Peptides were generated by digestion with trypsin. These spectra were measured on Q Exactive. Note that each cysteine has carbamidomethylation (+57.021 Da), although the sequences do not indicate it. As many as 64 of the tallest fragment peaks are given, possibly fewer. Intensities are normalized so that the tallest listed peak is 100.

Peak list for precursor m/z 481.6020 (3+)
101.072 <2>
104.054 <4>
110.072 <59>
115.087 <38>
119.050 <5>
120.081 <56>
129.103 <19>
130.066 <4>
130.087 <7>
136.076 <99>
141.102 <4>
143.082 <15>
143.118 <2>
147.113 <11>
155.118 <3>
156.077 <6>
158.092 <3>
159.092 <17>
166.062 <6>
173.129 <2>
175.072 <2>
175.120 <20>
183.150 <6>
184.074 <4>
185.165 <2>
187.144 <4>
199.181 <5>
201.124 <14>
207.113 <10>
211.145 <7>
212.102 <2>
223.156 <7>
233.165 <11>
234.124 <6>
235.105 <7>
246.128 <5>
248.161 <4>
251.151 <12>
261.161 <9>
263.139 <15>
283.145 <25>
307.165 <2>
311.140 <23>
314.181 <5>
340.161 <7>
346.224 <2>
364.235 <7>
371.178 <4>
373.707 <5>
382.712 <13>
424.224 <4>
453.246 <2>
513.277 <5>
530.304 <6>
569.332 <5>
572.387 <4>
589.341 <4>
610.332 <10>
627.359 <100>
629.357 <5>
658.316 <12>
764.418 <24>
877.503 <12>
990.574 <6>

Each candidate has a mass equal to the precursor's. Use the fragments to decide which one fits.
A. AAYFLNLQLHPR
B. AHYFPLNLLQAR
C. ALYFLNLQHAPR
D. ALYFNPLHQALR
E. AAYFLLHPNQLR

E
A count of matched b and y ions gives 5 for A, 1 for B, 1 for C, 1 for D and 9 for E.

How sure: high, 99%
Peak annotations:
627.359 → y5
136.076 → imm Y
110.072 → imm H
120.081 → imm F
115.087 → a2
283.145 → int YF-CO
764.418 → y6
311.140 → int YF
175.120 → y1
143.082 → b2
382.712 → y6²⁺
877.503 → y7
251.151 → int LH
233.165 → int FL-CO
610.332 → y5-NH3
261.161 → int FL
223.156 → int LH-CO
364.235 → int LLH
340.161 → int PNQ
530.304 → y4
314.181 → y5²⁺
513.277 → y4-NH3
569.332 → y9²⁺
424.224 → int YFL
158.092 → y1-NH3
212.102 → int PN
453.246 → int PNQL
101.072 → imm Q